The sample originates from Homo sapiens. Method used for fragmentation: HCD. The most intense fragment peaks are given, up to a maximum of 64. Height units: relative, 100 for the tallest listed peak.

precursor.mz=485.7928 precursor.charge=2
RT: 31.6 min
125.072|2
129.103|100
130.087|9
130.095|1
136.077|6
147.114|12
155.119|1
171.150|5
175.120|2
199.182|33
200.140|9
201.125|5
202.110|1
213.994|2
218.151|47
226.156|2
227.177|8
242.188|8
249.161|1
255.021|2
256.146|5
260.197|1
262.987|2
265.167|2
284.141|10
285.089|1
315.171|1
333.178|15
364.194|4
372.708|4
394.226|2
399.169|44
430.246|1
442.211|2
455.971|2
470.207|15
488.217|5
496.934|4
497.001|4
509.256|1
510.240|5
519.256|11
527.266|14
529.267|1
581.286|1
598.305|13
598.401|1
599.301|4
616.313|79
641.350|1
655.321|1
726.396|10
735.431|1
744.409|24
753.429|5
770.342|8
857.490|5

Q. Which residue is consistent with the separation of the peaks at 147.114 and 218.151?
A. Subtraction gives 71.037, which matches the residue mass of alanine (A) (71.037).

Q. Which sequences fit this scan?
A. LLKPWDAK
P(correct): 0.99

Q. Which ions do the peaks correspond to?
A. 129.103 = y1-H2O | 130.087 = y1-NH3 | 147.114 = y1 | 199.182 = a2 | 200.140 = y2-H2O | 201.125 = y2-NH3 | 218.151 = y2 | 226.156 = KP internal | 227.177 = b2 | 242.188 = LK internal | 256.146 = PW-CO internal | 284.141 = PW internal | 315.171 = y3-H2O | 333.178 = y3 | 364.194 = y6-NH3++ | 372.708 = y6++ | 399.169 = PWD internal | 470.207 = PWDA internal | 519.256 = y4 | 527.266 = KPWD internal | 598.305 = y5-H2O | 616.313 = y5 | 726.396 = y6-H2O | 744.409 = y6 | 753.429 = b6 | 857.490 = y7

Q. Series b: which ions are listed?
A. b2 and b6.